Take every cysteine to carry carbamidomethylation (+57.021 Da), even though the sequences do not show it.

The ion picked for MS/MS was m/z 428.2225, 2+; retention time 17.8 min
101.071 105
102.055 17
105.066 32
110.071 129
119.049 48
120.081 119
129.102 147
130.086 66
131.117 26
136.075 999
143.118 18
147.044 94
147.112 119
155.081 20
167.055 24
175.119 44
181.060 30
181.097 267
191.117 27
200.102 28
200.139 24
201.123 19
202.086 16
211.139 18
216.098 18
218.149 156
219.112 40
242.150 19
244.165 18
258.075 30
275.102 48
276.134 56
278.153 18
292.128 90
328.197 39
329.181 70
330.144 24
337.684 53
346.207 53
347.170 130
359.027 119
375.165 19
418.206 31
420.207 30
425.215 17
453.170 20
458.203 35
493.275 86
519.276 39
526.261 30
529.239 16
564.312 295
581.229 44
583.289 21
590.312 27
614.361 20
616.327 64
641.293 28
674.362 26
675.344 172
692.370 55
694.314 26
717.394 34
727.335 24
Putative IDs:
1) YQAFQAK: 99%
Modifications: none
Formula: C40H58N10O11
Monoisotopic mass: 854.4287 Da
Precursor error: +2.1 ppm
Protein match: Fibulin-1-like (LOC116290614, A0A6P8HD15)
Order taken from the database: none
Peaks accounted for:
- 101.07: imm. Q
- 120.08: imm. F
- 129.10: y1-18
- 130.09: y1-17
- 136.08: imm. Y
- 147.11: y1
- 191.12: internal-AF-28
- 200.10: internal-QA
- 200.14: y2-18
- 201.12: y2-17
- 218.15: y2
- 219.11: internal-AF
- 275.10: b2-17
- 276.13: internal-FQ
- 292.13: b2
- 328.20: y3-18
- 329.18: y3-17
- 346.21: y3
- 347.17: internal-QAF
- 418.21: internal-AFQA
- 493.28: y4
- 564.31: y5
- 675.34: y6-17
- 692.37: y6

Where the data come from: The sample material stems from Actinia fragacea. Sample details: material: nematocysts; extract: SDT buffer protein extract, trypsin digest. The proteins had been digested by trypsin. Instrument | Q Exactive HF.